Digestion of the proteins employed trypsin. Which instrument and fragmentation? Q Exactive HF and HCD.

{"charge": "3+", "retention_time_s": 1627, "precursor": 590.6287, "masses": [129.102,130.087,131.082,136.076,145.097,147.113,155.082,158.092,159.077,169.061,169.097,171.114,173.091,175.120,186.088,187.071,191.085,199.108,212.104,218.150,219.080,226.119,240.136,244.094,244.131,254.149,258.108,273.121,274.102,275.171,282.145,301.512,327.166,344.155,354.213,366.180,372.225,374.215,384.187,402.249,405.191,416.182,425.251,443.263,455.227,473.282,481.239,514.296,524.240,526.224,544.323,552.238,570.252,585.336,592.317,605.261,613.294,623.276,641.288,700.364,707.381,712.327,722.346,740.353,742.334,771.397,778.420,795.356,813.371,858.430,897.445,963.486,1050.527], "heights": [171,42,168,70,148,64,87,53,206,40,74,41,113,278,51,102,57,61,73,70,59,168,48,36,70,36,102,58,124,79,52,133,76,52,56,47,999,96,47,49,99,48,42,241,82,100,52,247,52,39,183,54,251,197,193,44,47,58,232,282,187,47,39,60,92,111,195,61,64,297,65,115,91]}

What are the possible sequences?
* TAPTGAGADAVSADAAAPGAK [99%]

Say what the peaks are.
147.11 → y1
218.15 → y2
275.17 → y3
372.23 → y4
443.26 → y5
514.30 → y6
585.34 → y7
700.36 → y8
771.40 → y9
858.43 → y10
173.09 → b2
742.33 → b9
813.37 → b10
129.10 → y1-18
130.09 → y1-17
354.21 → y4-18
155.08 → b2-18
481.24 → b6-18
795.36 → b10-18
145.10 → a2
186.09 → internal GAG
226.12 → internal APG
240.14 → internal AAP
244.09 → internal GAD
258.11 → internal ADA
274.10 → internal SAD
327.17 → internal APTG
384.19 → internal PTGAG
455.23 → internal PTGAGA

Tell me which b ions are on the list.
b2, b9 and b10.

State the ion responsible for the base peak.
Assignment for m/z 372.225: y4, i.e. the last 4 residues (PGAK), charge 1+.

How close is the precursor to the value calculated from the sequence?
Against the calculated m/z of 590.6270, the error is +2.9 ppm.

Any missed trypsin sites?
It has none.